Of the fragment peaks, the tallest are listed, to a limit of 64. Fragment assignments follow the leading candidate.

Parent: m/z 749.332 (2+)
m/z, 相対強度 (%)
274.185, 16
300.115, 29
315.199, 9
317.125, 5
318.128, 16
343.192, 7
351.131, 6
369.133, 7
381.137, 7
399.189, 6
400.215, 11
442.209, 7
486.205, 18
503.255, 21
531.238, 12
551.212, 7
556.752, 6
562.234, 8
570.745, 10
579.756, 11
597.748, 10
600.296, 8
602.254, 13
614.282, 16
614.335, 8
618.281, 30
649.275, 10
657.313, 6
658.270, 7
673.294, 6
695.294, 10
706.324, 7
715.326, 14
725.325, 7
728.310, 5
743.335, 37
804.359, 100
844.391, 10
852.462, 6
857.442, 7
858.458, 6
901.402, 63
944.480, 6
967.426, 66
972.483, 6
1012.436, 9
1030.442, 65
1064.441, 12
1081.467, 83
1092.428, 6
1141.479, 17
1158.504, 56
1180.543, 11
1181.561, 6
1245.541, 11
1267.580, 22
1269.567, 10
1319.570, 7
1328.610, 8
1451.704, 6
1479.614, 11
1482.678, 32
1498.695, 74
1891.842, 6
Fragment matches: 274.185 (y2) | 300.115 (b3-H2O) | 318.128 (b3) | 399.189 (b4-H2O) | 503.255 (y4) | 531.238 (b5) | 618.281 (y5) | 804.359 (y6) | 967.426 (y7) | 1064.441 (y8-NH3) | 1081.467 (y8) | 1092.428 (b9-NH3)
Top candidate: TESVNYWDNDVR, 0.99
Modified residues: none; Monoisotopic mass: 1496.6532 Da; Cleavages seen: 7 of 11; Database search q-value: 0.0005; Organism: Mus musculus; Precursor neutral mass: 1496.649 Da; Termini: one end was not made by the enzyme; Order not shown by the fragments: T1-S3, N9-D10, V11-R12

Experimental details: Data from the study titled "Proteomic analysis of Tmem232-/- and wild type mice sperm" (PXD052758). The analysed material came from Mus musculus. Experimental condition: material: sperm from caudal epididymis; time: 8 weeks old; multiplexed genotypes: Tmem232 knockout and wild type. Protease for the digest: trypsin. Source instrument: timsTOF Pro. Fragment peaks have been charge-reduced to 1+ wherever their charge could be determined.